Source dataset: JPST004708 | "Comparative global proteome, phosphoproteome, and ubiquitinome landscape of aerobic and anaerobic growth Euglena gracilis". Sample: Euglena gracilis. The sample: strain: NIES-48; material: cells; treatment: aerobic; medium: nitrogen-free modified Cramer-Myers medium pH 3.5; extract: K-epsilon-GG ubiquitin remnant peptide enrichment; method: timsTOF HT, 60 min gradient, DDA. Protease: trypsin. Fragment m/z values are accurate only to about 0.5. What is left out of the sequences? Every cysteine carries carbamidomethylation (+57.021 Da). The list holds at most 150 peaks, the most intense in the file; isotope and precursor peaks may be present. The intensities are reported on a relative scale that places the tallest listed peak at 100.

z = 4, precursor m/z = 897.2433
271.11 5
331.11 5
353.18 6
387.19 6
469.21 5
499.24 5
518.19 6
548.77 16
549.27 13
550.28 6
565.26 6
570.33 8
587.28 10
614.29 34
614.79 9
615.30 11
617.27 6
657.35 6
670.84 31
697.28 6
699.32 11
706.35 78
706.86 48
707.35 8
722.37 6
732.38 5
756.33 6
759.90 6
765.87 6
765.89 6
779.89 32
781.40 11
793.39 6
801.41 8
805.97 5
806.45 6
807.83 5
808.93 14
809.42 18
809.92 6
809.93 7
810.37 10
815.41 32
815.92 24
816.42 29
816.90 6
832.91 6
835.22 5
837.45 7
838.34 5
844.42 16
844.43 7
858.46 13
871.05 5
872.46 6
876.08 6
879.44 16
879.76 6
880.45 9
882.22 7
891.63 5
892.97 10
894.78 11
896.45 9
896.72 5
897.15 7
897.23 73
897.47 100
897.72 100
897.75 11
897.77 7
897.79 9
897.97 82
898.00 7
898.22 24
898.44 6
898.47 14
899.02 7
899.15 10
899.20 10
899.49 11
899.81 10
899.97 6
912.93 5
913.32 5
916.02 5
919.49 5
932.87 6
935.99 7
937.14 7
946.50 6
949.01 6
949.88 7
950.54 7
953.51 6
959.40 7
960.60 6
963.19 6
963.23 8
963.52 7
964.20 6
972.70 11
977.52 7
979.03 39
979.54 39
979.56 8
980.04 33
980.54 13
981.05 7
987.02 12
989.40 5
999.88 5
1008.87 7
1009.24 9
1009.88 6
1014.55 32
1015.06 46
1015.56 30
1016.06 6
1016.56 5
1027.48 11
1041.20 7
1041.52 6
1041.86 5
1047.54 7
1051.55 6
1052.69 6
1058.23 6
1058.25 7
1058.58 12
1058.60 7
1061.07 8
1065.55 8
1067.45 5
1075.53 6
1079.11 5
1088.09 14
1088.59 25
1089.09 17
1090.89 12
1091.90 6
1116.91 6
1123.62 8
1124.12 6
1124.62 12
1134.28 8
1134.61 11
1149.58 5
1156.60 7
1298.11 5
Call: VSEVFHGRLAMLAFAGALVPELLRGVAWYDAVK, probability 99%
Molecular formula: C168H261N43O42S
Precursor error: +3.1 ppm
Order not shown by the fragments: V1-H6, R8-A10, A17-A27, W28-K33
Fragment matches: 548.77 b_10²⁺, 614.29 b_11²⁺, 670.84 b_12²⁺, 699.32 b_6, 706.35 b_13²⁺, 756.33 b_7, 779.89 b_14²⁺, 781.40 y_6, 815.41 b_15²⁺, 879.44 b_17²⁺ or b_25³⁺, 892.97 precursor-H2O⁴⁺, 950.54 y_17²⁺, 979.54 y_18²⁺, 1015.06 y_19²⁺, 1088.59 y_20²⁺, 1090.89 b_30³⁺ or y_30³⁺, 1123.62 y_21²⁺